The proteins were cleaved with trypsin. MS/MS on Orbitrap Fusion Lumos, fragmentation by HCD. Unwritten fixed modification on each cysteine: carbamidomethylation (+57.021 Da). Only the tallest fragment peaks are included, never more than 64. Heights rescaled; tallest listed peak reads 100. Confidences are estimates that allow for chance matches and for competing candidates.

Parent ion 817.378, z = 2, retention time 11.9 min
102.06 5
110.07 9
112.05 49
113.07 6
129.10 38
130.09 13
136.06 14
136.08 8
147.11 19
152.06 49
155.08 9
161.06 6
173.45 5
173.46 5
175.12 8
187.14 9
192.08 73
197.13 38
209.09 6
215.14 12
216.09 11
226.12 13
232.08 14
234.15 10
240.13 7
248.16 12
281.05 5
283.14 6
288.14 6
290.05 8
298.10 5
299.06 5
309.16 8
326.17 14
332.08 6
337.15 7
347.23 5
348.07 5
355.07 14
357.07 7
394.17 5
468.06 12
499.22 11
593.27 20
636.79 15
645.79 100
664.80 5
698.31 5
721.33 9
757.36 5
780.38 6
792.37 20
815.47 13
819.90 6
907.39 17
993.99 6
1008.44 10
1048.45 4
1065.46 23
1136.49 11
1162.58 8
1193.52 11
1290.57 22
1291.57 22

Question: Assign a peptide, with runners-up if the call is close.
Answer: LTEPGAGTDAQGCQTK
How sure: 99%

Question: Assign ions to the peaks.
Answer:
147.11,y1
248.16,y2
593.27,y5
721.33,y6
792.37,y7
907.39,y8
1008.44,y9
1065.46,y10
1136.49,y11
1193.52,y12
1290.57,y13
645.79,y13++
215.14,b2
129.10,y1-H2O
130.09,y1-NH3
636.79,y13-H2O++
197.13,b2-H2O
326.17,b3-H2O
187.14,a2
155.08,internal PG
226.12,internal PGA
283.14,internal PGAG
499.22,internal PGAGTD
102.06,E immonium
1291.57,y13 isotope

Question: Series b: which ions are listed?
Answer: b2.

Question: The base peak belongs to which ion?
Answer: m/z 645.79 represents y13++, namely the last 13 residues (PGAGTDAQGCQTK), charge 2+.